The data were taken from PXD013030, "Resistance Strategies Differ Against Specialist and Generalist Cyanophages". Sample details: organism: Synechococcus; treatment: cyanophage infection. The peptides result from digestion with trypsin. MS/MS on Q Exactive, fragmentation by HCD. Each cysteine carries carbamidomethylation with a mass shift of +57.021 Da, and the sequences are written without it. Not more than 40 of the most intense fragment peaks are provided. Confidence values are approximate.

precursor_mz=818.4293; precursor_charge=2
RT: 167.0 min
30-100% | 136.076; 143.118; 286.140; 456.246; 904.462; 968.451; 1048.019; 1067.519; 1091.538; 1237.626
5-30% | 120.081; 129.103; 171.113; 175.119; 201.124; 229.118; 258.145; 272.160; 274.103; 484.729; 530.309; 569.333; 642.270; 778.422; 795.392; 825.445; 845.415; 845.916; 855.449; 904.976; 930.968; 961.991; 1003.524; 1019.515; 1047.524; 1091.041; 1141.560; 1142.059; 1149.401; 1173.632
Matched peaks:
m/z 175.12: y1 +R
m/z 968.45: y8
m/z 484.73: y8++
m/z 1067.52: y9 +V
m/z 1237.63: y11 +GI
m/z 286.14: b3 +ADV
m/z 456.25: b5 +LG
m/z 569.33: b6 +I
m/z 1003.52: y9-CH4SO
m/z 1173.63: y11-CH4SO
m/z 258.15: a3
m/z 136.08: immonium Y
Candidates:
1. ADVLGIVPEM(ox)VSYAR - very likely
Modified residues: oxidation on M10
Formula: C72H118N18O23S
Mass error: +6.3 ppm
Bonds covered: 6 of 14
Order not shown by the fragments: A1-V3, P8-A14